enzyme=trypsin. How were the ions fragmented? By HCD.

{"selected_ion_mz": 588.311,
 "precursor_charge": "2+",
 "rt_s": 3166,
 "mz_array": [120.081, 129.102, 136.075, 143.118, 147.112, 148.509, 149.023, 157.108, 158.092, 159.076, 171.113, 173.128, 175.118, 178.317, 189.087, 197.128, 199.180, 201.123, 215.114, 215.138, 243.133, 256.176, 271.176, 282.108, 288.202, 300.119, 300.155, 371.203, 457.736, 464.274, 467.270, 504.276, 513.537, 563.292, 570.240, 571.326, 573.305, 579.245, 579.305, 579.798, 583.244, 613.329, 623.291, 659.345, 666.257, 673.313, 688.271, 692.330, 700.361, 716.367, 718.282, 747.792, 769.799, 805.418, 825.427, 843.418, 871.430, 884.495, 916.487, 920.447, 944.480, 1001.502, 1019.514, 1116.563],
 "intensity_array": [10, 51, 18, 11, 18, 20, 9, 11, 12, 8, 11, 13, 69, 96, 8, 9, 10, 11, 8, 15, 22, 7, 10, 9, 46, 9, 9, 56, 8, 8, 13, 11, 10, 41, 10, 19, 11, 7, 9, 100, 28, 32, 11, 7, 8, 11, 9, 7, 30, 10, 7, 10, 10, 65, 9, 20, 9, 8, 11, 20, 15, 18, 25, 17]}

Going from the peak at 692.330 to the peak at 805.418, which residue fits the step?
They sit 113.088 apart, and that matches leucine or isoleucine (L/I) (residue mass 113.084).

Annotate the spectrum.
y1 +R 175.118, y5 563.292, y6 +E 692.330, y7 +I 805.418, y8 +D 920.447, y9 +V 1019.514, b2 +RV 256.176, b3 +D 371.203, b5 +IE 613.329, b6 +S 700.361, b8 +PF 944.480, b9 +G 1001.502, y1-H2O 157.108, y1-NH3 158.092, y2-NH3 215.114, a8 916.487, precursor-H2O++ 579.305, precursor-NH3++ 579.798, internal IE-CO 215.138, internal IE 243.133, immonium F 120.081

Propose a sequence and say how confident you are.
- RVDIESPFGR, probability 99%

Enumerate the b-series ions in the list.
b2, b3, b5, b6, b8 and b9.

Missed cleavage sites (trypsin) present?
Missed sites: 1, after R1.